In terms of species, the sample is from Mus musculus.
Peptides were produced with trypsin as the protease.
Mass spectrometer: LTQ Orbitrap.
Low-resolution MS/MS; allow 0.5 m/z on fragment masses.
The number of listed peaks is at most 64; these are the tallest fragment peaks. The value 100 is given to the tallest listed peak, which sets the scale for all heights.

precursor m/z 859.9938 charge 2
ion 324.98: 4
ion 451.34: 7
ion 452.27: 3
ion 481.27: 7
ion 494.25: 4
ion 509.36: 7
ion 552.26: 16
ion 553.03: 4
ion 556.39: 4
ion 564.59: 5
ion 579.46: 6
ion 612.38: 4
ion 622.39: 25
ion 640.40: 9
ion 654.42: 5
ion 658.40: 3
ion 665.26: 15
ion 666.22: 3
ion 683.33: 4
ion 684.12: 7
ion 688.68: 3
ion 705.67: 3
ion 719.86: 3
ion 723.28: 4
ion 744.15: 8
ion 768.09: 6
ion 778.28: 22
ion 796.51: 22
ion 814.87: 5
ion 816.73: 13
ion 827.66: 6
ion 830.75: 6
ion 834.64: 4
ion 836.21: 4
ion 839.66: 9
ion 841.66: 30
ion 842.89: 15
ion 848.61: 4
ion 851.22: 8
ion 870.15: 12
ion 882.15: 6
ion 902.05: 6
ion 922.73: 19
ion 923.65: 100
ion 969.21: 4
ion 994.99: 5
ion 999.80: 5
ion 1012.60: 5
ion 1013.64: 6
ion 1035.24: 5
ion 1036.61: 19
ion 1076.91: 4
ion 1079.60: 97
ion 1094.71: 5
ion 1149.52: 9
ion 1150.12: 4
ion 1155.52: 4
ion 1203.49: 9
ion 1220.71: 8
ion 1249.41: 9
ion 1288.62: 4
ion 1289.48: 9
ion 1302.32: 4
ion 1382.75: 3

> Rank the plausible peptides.
EQLQALIPYVLNPSK(+6.02)
Assignment confidence: very high, 99%

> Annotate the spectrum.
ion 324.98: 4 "none"
ion 451.34: 7 "y4"
ion 452.27: 3 "none"
ion 481.27: 7 "b4-H2O"
ion 494.25: 4 "none"
ion 509.36: 7 "none"
ion 552.26: 16 "b5-H2O"
ion 553.03: 4 "none"
ion 556.39: 4 "none"
ion 564.59: 5 "none"
ion 579.46: 6 "none"
ion 612.38: 4 "none"
ion 622.39: 25 "none"
ion 640.40: 9 "none"
ion 654.42: 5 "none"
ion 658.40: 3 "none"
ion 665.26: 15 "b6-H2O"
ion 666.22: 3 "b6-H2O isotope"
ion 683.33: 4 "b6"
ion 684.12: 7 "none"
ion 688.68: 3 "none"
ion 705.67: 3 "none"
ion 719.86: 3 "none"
ion 723.28: 4 "none"
ion 744.15: 8 "none"
ion 768.09: 6 "none"
ion 778.28: 22 "b7-H2O"
ion 796.51: 22 "b7"
ion 814.87: 5 "none"
ion 816.73: 13 "none"
ion 827.66: 6 "none"
ion 830.75: 6 "none"
ion 834.64: 4 "none"
ion 836.21: 4 "none"
ion 839.66: 9 "none"
ion 841.66: 30 "none"
ion 842.89: 15 "none"
ion 848.61: 4 "none"
ion 851.22: 8 "none"
ion 870.15: 12 "none"
ion 882.15: 6 "none"
ion 902.05: 6 "none"
ion 922.73: 19 "none"
ion 923.65: 100 "y8"
ion 969.21: 4 "none"
ion 994.99: 5 "none"
ion 999.80: 5 "none"
ion 1012.60: 5 "none"
ion 1013.64: 6 "none"
ion 1035.24: 5 "none"
ion 1036.61: 19 "y9"
ion 1076.91: 4 "none"
ion 1079.60: 97 "none"
ion 1094.71: 5 "none"
ion 1149.52: 9 "y10"
ion 1150.12: 4 "none"
ion 1155.52: 4 "b10"
ion 1203.49: 9 "none"
ion 1220.71: 8 "y11"
ion 1249.41: 9 "none"
ion 1288.62: 4 "none"
ion 1289.48: 9 "none"
ion 1302.32: 4 "none"
ion 1382.75: 3 "b12"

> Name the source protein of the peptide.
Atlastin-3 (Atl3, Q91YH5), residues 291 to 305.

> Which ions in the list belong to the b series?
b6, b7, b10 and b12.